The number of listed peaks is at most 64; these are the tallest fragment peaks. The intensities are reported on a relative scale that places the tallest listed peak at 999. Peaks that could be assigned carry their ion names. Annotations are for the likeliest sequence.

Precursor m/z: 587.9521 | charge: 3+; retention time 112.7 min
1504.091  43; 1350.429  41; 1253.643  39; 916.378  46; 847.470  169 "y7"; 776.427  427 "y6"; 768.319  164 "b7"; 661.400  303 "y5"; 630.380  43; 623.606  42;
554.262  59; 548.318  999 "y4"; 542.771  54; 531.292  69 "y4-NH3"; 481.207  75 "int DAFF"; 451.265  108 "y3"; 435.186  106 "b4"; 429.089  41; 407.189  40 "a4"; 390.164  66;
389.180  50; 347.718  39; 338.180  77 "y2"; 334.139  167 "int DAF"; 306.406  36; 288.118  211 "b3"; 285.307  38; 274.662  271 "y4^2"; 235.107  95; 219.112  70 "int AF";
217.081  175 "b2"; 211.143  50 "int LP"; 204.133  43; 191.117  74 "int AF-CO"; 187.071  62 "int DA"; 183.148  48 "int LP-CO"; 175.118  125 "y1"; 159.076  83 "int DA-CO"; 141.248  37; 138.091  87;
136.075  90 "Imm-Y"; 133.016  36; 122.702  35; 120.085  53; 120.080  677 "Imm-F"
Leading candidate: TDAFFADFADLPLYR - secure
Molecular formula: C84H116N18O24
Error: -3.7 ppm
Share of listed intensity explained: 82%
Cleavages seen: 11 of 14
Protein's organism: Nitrososphaera viennensis
Measured neutral mass: 1760.834 Da

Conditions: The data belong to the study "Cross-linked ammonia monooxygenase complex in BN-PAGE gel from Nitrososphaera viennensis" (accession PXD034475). Sample organism: Nitrososphaera viennensis EN76. The sample: strain: EN76; material: membrane protein complex (ammonia monooxygenase band); treatment: DSSO cross-linking; medium: freshwater medium with ammonium chloride and pyruvate, continuous culture; extract: DDM membrane extract, BN-PAGE band 7. The protein sample was treated with trypsin for digestion. For these measurements the instrument was Q Exactive HF and fragmentation was done by HCD.